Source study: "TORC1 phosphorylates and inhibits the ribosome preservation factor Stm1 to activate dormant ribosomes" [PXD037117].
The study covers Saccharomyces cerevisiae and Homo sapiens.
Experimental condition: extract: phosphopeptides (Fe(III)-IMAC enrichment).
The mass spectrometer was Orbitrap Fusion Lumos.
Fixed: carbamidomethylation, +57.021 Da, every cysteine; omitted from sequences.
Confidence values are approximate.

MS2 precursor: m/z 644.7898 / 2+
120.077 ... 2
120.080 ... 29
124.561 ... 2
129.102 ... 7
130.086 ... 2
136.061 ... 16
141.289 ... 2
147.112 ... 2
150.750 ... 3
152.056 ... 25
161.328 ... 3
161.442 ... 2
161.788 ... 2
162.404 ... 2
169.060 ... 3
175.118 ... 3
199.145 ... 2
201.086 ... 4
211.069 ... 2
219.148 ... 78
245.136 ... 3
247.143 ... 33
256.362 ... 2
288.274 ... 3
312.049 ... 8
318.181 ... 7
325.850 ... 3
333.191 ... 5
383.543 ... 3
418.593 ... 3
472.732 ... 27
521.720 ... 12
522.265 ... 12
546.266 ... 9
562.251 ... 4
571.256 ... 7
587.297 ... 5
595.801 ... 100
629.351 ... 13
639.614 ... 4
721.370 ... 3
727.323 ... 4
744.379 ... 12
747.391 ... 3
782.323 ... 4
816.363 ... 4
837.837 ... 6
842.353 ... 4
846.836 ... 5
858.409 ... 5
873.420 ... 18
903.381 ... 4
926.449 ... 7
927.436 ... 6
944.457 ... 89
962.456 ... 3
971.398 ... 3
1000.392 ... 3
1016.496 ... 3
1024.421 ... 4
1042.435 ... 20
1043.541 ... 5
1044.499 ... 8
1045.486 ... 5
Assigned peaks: {"120.08": "F immonium", "129.10": "y1-H2O", "130.09": "y1-NH3", "147.11": "y1", "201.09": "internal AE", "219.15": "a2", "247.14": "b2", "318.18": "b3", "333.19": "y2", "472.73": "y8-H3PO4^2", "521.72": "y8^2", "522.27": "y9-H3PO4^2", "562.25": "b5", "571.26": "y9^2", "595.80": "precursor-H3PO4^2", "629.35": "y5-H3PO4", "727.32": "y5", "744.38": "y6-H3PO4", "842.35": "y6", "858.41": "b8-H3PO4", "873.42": "y7-H3PO4", "944.46": "y8-H3PO4", "971.40": "y7", "1024.42": "y8-H2O", "1042.44": "y8"}
Matches: {"FVAEDARS(ph)WK": 0.99}
Intensity explained: 73%
Backbone bonds with an ion: 7 of 9
Neutral mass: 1287.565 Da
Residues the ladder does not order: A6-S8